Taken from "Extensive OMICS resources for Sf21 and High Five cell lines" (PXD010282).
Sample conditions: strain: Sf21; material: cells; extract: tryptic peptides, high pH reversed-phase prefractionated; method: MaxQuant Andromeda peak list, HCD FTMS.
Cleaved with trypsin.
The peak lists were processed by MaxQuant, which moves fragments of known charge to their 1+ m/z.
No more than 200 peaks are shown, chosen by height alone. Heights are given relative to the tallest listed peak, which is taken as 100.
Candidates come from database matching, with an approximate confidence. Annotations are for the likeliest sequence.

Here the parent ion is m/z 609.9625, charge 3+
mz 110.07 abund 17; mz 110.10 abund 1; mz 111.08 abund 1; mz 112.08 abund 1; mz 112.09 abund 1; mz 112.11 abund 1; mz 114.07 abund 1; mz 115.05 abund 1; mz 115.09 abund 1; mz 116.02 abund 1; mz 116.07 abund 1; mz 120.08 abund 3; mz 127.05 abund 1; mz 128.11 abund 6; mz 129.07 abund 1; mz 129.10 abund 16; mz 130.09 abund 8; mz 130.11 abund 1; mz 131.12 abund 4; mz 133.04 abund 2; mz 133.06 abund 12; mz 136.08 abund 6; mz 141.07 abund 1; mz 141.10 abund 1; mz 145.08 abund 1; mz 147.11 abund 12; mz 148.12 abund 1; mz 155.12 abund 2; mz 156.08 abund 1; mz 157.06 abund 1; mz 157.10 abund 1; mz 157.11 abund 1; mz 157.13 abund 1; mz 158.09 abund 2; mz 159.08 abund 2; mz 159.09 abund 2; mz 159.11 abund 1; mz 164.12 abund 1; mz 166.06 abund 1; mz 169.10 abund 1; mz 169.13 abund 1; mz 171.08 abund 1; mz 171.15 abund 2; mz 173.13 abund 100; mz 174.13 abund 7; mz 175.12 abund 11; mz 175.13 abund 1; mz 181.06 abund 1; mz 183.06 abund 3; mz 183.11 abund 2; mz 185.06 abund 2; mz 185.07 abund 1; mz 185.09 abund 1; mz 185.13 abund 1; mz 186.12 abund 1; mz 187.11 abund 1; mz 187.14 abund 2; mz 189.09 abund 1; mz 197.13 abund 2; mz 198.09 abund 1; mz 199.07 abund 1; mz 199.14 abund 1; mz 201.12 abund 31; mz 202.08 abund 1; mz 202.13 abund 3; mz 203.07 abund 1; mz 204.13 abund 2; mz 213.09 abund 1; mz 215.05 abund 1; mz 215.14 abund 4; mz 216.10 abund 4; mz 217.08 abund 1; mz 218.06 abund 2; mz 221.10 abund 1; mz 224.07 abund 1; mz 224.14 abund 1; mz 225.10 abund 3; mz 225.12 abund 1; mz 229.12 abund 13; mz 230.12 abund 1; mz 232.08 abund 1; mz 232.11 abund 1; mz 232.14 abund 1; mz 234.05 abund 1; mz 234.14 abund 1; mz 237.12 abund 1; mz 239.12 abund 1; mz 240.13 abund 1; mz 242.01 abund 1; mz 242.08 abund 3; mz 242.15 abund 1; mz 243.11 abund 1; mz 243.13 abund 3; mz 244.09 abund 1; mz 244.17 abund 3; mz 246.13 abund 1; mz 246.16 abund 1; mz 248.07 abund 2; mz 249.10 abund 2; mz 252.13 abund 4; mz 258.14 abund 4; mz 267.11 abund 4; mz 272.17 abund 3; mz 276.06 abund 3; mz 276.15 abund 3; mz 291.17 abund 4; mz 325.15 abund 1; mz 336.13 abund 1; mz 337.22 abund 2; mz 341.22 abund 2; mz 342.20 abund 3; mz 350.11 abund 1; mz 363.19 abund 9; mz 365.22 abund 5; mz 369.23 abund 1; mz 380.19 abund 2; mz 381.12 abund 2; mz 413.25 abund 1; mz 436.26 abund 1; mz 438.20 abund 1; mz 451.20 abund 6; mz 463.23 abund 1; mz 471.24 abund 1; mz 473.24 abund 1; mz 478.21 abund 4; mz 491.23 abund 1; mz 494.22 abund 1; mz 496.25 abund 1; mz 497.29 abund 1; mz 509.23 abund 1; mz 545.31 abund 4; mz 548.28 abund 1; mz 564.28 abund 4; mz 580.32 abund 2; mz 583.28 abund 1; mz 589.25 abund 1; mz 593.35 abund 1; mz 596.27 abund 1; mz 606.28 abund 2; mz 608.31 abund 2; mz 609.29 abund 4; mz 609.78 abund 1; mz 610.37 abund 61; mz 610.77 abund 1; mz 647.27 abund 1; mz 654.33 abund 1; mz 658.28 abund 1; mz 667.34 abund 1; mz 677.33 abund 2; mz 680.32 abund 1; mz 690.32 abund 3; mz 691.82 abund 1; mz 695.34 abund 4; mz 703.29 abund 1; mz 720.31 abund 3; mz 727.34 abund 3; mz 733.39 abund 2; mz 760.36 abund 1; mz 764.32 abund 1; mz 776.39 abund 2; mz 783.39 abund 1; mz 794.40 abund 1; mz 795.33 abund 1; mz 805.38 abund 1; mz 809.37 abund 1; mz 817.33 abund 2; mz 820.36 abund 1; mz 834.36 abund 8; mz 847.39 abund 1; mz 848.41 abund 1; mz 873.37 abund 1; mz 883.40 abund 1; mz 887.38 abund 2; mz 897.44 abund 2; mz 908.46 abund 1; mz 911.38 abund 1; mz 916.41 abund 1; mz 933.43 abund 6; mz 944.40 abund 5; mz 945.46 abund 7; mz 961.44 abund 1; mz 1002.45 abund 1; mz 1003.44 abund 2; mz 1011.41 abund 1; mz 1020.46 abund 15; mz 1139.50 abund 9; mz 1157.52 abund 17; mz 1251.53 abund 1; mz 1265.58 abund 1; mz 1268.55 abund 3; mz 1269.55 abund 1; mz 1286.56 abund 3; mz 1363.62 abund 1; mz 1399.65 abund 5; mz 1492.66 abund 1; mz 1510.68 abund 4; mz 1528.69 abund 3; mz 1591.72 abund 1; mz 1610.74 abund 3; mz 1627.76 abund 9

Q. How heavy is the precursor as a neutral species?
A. 1826.866 Da, from (m/z − 1.00728) × 3.

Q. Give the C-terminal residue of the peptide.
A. Lysine, written K.

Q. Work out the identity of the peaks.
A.
y1	147.11
y2	276.15
y3	363.19
y4	478.21
y5	606.28
y6	720.31
y7	834.36
y8	933.43
y9	1020.46
y10	1157.52
y11	1286.56
y12	1399.65
y13	1528.69
y14	1627.76
b2	201.12
y1-18	129.10
y1-17	130.09
y2-18	258.14
y5-17	589.25
y6-17	703.29
y7-17	817.33
y9-18	1002.45
y9-17	1003.44
y10-18	1139.50
y11-18	1268.55
y12-17^2+	691.82
y13-18	1510.68
y14-17	1610.74
y14-18^2+	805.38
b2-18	183.11
a2	173.13
internal-SV-28	159.11
internal-SV-18	169.10
internal-VV-28	171.15
internal-DS-18	185.06
internal-SV	187.11
internal-SE-28	189.09
internal-SE-18	199.07
internal-VV	199.14
internal-DS	203.07
internal-EL-28	215.14
internal-QD-28	216.10
internal-SE	217.08
internal-HS	225.10
internal-EL-18	225.12
internal-VE	229.12
internal-EH-28	239.12
internal-NQ	243.11
internal-EL	243.13
internal-QD	244.09
internal-EH-18	249.10
internal-EH	267.11
internal-VEL	342.20
internal-LEH	380.19
internal-VELE	471.24
internal-ELEH	509.23
imm H	110.07
imm H isotope	111.08
y1-18 isotope	130.11
y1 isotope	148.12
a2 isotope	174.13
b2 isotope	202.13
internal-VE isotope	230.12
y11-18 isotope	1269.55

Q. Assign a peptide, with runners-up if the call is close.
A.
* TVVELEHSVNNQDSEK, 99%

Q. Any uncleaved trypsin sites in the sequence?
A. No missed sites.